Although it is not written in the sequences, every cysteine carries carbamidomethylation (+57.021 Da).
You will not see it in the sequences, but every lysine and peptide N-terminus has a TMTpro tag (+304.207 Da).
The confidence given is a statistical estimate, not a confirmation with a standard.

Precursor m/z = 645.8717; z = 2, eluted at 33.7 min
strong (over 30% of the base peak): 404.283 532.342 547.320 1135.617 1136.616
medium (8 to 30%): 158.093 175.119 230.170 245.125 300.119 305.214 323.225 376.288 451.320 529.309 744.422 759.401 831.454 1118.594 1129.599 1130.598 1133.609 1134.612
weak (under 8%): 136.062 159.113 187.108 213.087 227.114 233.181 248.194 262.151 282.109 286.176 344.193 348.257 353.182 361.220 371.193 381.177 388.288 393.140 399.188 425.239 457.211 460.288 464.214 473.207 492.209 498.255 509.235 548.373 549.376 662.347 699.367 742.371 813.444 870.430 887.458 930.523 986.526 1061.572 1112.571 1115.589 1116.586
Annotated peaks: 175.119 is y1+ +R | 262.151 is y2+ +S | 361.220 is y3+ +V | 460.288 is y4+ +V | 547.320 is y5+ +S | 662.347 is y6+ +D | 759.401 is y7+ +P | 887.458 is y8+ +Q | 404.283 is b1+ +V | 532.342 is b2+ +Q | 744.422 is b4+ +PD | 831.454 is b5+ +S | 930.523 is b6+ +V | 158.093 is y1-NH3+ | 245.125 is y2-NH3+ | 344.193 is y3-NH3+ | 529.309 is y5-H2O+ | 742.371 is y7-NH3+ | 870.430 is y8-NH3+ | 813.444 is b5-H2O+ | 376.288 is a1+ | 159.113 is SV-CO internal | 187.108 is SV internal | 213.087 is PD internal | 282.109 is PDS-H2O internal | 286.176 is SVV internal | 300.119 is PDS internal | 399.188 is PDSV internal | 498.255 is PDSVV internal | 305.214 is whole tag
First choice: VQPDSVVSR
Reliability: firm, 99%
Not ruled out: nothing close
Chemical formula: C49[13C]7H96N14[15N]2O18
Theoretical neutral mass: 1289.7264 Da
Error: +1.9 ppm
Bond coverage: 8 of 8
Order taken from the database: none

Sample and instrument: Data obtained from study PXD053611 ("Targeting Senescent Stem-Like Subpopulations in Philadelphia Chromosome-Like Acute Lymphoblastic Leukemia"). Species sampled: Mus musculus. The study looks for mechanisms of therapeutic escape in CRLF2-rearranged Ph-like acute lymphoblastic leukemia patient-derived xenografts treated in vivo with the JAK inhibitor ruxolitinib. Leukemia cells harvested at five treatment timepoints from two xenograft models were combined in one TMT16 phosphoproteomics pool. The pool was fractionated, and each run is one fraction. Sample details: run type: fraction series; material: leukemia cells from xenograft; health: CRLF2-rearranged Ph-like B-cell acute lymphoblastic leukemia; treatment: ruxolitinib in vivo; extract: TiO2 phosphopeptide enrichment; mixed channels: ruxolitinib 0, 3, 7, 28, 56 days in two xenograft models; fraction: 19. Digest: trypsin. Fragmentation was carried out by HCD, with Q Exactive HF as the instrument.